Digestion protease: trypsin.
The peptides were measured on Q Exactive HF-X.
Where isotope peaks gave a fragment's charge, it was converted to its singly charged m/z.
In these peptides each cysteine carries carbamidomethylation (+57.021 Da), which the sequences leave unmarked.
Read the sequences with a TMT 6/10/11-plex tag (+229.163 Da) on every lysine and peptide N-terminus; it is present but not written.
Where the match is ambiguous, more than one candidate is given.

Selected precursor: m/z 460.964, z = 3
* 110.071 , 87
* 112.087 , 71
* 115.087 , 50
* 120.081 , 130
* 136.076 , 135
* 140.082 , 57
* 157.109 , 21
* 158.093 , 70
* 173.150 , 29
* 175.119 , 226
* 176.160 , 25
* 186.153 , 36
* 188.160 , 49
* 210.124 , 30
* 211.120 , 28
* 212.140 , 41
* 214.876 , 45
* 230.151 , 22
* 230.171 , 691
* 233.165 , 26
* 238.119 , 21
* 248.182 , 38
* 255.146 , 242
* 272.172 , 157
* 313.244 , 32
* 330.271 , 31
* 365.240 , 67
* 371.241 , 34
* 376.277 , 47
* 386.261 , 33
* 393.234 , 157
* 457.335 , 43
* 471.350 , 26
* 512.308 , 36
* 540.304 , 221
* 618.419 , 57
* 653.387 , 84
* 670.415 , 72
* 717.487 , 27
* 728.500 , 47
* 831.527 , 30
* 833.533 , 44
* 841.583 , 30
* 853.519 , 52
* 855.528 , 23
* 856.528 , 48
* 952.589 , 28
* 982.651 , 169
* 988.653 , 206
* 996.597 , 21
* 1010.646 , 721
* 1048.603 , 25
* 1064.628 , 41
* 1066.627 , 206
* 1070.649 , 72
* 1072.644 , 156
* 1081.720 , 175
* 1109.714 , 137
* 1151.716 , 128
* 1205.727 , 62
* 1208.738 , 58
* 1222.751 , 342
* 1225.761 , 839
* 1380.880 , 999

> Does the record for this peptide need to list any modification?
No.

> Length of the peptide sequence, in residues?
It has 7 residues.

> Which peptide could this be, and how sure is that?
YFIKVPR
Confidence: 0.99
Close rivals: n/a

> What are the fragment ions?
175.119 y1
272.172 y2
371.241 y3
728.500 y4
841.583 y5
988.653 y6
393.234 b1
540.304 b2
653.387 b3
1010.646 b4
1109.714 b5
157.109 y1-H2O
158.093 y1-NH3
255.146 y2-NH3
365.240 a1
512.308 a2
982.651 a4
1081.720 a5
1380.880 precursor
618.419 int(FIK)
717.487 int(FIKV)
112.087 R-NH3 immonium
120.081 F immonium
136.076 Y immonium
230.171 whole tag

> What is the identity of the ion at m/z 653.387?
The peak at m/z 653.387 is b3: the first 3 residues (YFI), charge 1+.

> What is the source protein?
Forkhead box protein K1 (FOXK1, P85037), residues 362 to 368 (other genes whose proteins hold it: 1).

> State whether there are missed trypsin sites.
Total missed: 1 (after K4).

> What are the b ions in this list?
b1, b2, b3, b4 and b5.